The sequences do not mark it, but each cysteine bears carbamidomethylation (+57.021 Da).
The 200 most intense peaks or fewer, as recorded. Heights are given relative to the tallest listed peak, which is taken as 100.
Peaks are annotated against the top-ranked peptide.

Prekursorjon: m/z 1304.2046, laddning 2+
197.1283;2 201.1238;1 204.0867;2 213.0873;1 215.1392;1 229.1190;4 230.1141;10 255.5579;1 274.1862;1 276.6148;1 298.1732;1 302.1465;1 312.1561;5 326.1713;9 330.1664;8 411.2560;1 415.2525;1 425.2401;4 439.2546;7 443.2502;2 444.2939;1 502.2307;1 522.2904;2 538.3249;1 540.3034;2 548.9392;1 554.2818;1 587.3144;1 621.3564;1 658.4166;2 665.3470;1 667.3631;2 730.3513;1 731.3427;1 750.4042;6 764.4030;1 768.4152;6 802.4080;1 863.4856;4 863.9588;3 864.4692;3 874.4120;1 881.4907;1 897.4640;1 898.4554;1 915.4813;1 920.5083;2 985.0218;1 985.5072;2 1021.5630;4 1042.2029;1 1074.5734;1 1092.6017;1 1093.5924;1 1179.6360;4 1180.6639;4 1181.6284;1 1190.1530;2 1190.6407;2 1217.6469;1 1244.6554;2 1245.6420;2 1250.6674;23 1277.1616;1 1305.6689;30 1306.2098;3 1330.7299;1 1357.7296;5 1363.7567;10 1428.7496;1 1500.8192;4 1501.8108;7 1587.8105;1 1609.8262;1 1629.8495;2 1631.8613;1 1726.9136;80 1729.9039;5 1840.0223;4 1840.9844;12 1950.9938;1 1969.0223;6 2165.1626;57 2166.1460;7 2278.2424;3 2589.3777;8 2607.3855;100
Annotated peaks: 274.1862 [y2 +VR]; 444.2939 [y4 +AV]; 658.4166 [y6 +TL]; 1021.5630 [y9 +SFE]; 1092.6017 [y10 +A]; 1179.6360 [y11 +S]; 1250.6674 [y12 +A]; 1363.7567 [y13 +I]; 1500.8192 [y14 +H]; 1629.8495 [y15 +E]; 1726.9136 [y16 +P]; 863.9588 [y16++]; 1840.0223 [y17 +L]; 920.5083 [y17++]; 1969.0223 [y18 +E]; 985.0218 [y18++]; 2165.1626 [y20 +PV]; 2278.2424 [y21 +L]; 1190.1530 [y22++ +T]; 229.1190 [b2 +VE]; 330.1664 [b3 +T]; 443.2502 [b4 +L]; 540.3034 [b5 +P]; 768.4152 [b7 +VE]; 881.4907 [b8 +L]; 1244.6554 [b11 +PEH]; 1357.7296 [b12 +I]; 1428.7496 [b13 +A]; 1074.5734 [y10-H2O]; 1950.9938 [y18-H2O]; 1181.6284 [y22-NH3++]; 1245.6420 [y23-H2O++]; 312.1561 [b3-H2O]; 425.2401 [b4-H2O]; 522.2904 [b5-H2O]; 621.3564 [b6-H2O]; 750.4042 [b7-H2O]; 863.4856 [b8-H2O]; 201.1238 [a2]; 415.2525 [a4]; 2607.3855 [prec]; 197.1283 [int PV]; 215.1392 [int TL]; 230.1141 [int ASA]; 326.1713 [int PVE]; 439.2546 [int LPVE]; 665.3470 [int PVELPE]; 1501.8108 [y14 M+1]
Call: VETLPVELPEHIASASFETLAVVR
Estimated confidence: 99%
Modified residues: none
Bond coverage: 17 of 23
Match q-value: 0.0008
From protein: Vitellogenin 7 precursor (vtg7, A3KMS4)
Location: 897-920
Precursor neutral mass: 2606.395 Da

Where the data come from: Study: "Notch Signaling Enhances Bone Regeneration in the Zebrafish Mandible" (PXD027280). Source organism: Danio rerio. Recorded for this sample: material: regenerating mandible tissue. Digest: trypsin. Measurements were performed with Q Exactive HF as the instrument. The peak lists were processed by MaxQuant, which moves fragments of known charge to their 1+ m/z.